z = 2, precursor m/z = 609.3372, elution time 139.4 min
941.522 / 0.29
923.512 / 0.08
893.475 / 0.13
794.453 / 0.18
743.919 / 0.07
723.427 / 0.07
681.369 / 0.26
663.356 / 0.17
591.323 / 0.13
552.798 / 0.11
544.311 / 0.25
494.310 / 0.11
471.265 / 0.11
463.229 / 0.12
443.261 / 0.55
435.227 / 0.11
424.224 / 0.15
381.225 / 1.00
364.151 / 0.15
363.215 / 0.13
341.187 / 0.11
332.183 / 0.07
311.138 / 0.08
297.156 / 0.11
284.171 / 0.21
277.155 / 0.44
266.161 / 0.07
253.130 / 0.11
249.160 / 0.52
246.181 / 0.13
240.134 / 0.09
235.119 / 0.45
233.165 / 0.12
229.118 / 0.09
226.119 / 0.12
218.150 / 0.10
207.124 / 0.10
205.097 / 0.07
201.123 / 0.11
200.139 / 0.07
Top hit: LYFLHTPQAK (prob. 0.99)
Modified residues: none
Formula: C59H88N14O14
Theoretical neutral mass: 1216.6604 Da
Precursor mass error: -0.5 ppm
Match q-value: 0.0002
Measured neutral mass: 1216.660 Da
Residues whose order the peaks leave open: P7-Q8, A9-K10
Matched peaks:
443.261 y4
249.160 a2
277.155 b2
941.522 y8
681.369 y6
544.311 y5
794.453 y7
663.356 y6-18
424.224 b3
226.119 PQ internal
552.798 y9(2+)
297.156 PQA internal
341.187 y6(2+)
471.265 y8(2+)
201.123 y2-17
218.150 y2
311.138 YF internal
923.512 y8-18
200.139 y2-18
332.183 y6-18(2+)

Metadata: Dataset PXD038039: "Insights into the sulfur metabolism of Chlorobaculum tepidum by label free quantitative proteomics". Organism: Chlorobaculum tepidum TLS. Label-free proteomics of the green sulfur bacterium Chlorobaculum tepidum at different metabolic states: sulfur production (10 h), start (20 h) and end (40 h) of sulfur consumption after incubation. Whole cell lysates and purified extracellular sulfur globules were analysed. Recorded for this sample: material: whole cell lysate; time: 20 hours post incubation. The peptides come from proteins digested with trypsin. How were the ions fragmented? By HCD.